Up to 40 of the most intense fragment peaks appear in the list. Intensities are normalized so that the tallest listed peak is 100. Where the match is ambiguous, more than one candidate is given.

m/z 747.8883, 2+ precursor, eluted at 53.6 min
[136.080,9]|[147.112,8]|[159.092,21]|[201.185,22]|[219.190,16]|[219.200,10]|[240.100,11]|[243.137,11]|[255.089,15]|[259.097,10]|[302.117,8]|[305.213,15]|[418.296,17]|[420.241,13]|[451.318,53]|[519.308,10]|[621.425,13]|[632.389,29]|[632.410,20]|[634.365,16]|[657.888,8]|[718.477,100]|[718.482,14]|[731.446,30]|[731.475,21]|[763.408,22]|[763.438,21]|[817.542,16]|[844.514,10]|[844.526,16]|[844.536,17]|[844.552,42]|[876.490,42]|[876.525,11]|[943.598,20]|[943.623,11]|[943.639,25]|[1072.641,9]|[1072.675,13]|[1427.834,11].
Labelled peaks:
  634.365 b3
  763.408 b4
  876.490 b5
  243.137 y2-H2O
  159.092 imm W
  305.213 intact tag
Proposed sequence: [iTRAQ8plex]-SLEELWDGEI
Reliability: 0.90
Mods: an iTRAQ 8-plex tag on the N-terminus; Chemical formula: C60[13C]7H103N14[15N]O23; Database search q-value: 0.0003; Neutral mass: 1493.762 Da; Residues whose order the peaks leave open: S1-E3, W6-I10
Looks chimeric with: [iTRAQ8plex]-IVDVLVEQNIVPGIK[iTRAQ8plex], 3+, precursor 748.80. Ions: y1 451.318, y3 621.425, b3 632.389, y4 718.477, y5 817.542, b10 1427.834

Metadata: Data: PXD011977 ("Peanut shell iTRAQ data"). Sample from Arachis hypogaea. Proteins were digested with trypsin. The mass spectrometer used for acquisition was TripleTOF 5600.